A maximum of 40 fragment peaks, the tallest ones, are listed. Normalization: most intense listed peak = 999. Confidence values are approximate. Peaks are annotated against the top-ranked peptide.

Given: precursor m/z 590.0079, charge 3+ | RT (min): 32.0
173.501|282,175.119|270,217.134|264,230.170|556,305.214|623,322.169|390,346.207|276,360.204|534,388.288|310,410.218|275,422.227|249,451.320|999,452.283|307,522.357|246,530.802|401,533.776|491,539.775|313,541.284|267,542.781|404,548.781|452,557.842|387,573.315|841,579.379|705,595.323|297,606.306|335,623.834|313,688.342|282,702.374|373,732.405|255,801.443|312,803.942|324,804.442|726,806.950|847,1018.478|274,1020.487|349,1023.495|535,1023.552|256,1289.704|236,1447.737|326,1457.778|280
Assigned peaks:
* 451.320 = y1+ +K[TMTpro]
* 522.357 = y2+ +A
* 579.379 = y3+ +G
* 360.204 = b3++ +[TMTpro]-REE
* 530.802 = b6++ +VLE
* 595.323 = b7++ +E
* 623.834 = b8++ +G
* 702.374 = b3-NH3+
* 801.443 = b4-NH3+
* 305.214 = intact tag
Top candidate: [TMTpro]-REEVLEEGAK[TMTpro]
ID confidence: confident, 99%
Mods: a TMTpro tag on the N-terminus and a TMTpro tag on K10
Formula: C64[13C]14H132N16[15N]4O25
Monoisotopic mass: 1767.0024 Da
Precursor error: -0.3 ppm
Bonds covered: 5 of 9
Measured neutral mass: 1767.002 Da

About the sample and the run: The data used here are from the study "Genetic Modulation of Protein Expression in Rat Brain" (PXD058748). The sample originates from Rattus norvegicus. Recorded for this sample: material: whole brain. The digest was prepared with trypsin. Instrument: Orbitrap Fusion; fragmentation: HCD.